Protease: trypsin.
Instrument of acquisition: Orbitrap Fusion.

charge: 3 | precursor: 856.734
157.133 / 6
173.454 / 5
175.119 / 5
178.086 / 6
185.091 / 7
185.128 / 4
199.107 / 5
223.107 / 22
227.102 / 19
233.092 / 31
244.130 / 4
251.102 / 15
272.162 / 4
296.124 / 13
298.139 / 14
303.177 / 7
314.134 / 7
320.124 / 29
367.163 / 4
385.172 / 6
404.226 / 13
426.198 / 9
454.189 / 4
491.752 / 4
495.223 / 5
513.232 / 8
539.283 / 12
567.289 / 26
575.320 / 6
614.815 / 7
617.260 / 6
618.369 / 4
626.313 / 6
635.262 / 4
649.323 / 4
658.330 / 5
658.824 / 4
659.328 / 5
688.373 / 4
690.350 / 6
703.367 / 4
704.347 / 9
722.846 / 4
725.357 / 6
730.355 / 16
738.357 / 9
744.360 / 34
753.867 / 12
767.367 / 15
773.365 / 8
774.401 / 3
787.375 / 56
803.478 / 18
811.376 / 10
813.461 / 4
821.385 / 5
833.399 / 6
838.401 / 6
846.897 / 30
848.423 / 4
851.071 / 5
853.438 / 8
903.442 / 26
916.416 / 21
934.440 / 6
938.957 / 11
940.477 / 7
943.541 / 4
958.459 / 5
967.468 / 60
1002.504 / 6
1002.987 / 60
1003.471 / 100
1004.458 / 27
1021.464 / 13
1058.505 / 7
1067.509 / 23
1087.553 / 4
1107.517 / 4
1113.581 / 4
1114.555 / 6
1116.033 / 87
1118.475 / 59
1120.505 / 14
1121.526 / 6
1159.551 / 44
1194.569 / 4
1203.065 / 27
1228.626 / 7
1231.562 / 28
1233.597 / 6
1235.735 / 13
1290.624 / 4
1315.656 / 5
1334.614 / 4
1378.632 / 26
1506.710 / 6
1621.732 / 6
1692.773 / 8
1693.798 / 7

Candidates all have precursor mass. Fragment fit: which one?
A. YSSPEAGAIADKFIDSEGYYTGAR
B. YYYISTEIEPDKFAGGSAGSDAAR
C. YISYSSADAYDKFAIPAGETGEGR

A, peptide YSSPEAGAIADKFIDSEGYYTGAR.

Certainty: 0.99
Labelled peaks:
157.133	int AI-CO
175.119	y(1)
185.091	int SP
185.128	int AI
199.107	int PE-CO
223.107	a(2)
227.102	int PE
233.092	b(2)-H2O
244.130	int DK
251.102	b(2)
296.124	int SPE-H2O
298.139	int PEA
303.177	y(3)
314.134	int SPE
320.124	b(3)-H2O
385.172	int SPEA
404.226	y(4)
426.198	int PEAGA
539.283	int PEAGAI
567.289	y(5)
617.260	b(6)-H2O
635.262	b(6)
730.355	y(6)
744.360	y(21) 3+
753.867	y(13) 2+
773.365	y(22) 3+
787.375	y(7)
811.376	y(14) 2+
846.897	y(15) 2+
903.442	y(16) 2+
916.416	y(8)
938.957	y(17) 2+
958.459	y(18)-H2O 2+
967.468	y(18) 2+
1002.987	y(19) 2+
1058.505	y(20)-H2O 2+
1067.509	y(20) 2+
1107.517	y(21)-NH3 2+
1116.033	y(21) 2+
1118.475	y(10)
1159.551	y(22) 2+
1203.065	y(23) 2+
1231.562	y(11)
1378.632	y(12)
1506.710	y(13)
1692.773	y(15)